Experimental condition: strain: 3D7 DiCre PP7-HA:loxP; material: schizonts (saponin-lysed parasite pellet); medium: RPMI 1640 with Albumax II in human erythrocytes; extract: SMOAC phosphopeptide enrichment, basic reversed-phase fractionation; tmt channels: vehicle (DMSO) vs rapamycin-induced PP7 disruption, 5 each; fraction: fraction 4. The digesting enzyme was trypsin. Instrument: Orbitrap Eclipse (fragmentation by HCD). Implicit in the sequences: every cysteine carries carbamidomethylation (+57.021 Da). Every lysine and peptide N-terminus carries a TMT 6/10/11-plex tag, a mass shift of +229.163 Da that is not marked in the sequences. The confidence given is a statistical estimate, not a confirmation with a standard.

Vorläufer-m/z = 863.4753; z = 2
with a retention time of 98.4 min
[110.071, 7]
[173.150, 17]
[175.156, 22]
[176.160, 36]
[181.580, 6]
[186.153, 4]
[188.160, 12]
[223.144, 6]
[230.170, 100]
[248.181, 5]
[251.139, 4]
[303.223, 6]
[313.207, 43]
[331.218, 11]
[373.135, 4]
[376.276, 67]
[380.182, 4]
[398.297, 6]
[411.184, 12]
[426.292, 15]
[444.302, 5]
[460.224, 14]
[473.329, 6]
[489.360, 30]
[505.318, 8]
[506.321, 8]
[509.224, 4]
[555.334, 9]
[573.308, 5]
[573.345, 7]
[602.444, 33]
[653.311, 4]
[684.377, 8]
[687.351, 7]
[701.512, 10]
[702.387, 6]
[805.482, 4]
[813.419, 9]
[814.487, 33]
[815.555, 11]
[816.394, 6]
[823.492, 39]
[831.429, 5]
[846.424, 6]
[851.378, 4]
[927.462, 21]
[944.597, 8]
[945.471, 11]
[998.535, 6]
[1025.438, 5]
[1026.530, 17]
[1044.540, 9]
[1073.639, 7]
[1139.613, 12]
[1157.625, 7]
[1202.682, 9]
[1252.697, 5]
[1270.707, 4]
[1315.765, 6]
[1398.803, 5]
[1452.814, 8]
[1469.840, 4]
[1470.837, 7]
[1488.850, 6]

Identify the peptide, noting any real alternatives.
T(ph)IEEENVLIK - almost certain, 99%

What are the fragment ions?
  230.170 intact tag
  373.135 internal EEN
  376.276 y1+
  411.184 b1+
  426.292 b2-H3PO4+
  489.360 y2+
  555.334 b3-H3PO4+
  602.444 y3+
  653.311 b3+
  684.377 b4-H3PO4+
  701.512 y4+
  813.419 b5-H3PO4+
  814.487 p-H3PO4++
  815.555 y5+
  927.462 b6-H3PO4+
  944.597 y6+
  1025.438 b6+
  1026.530 b7-H3PO4+
  1073.639 y7+
  1139.613 b8-H3PO4+
  1202.682 y8+
  1252.697 b9-H3PO4+
  1315.765 y9+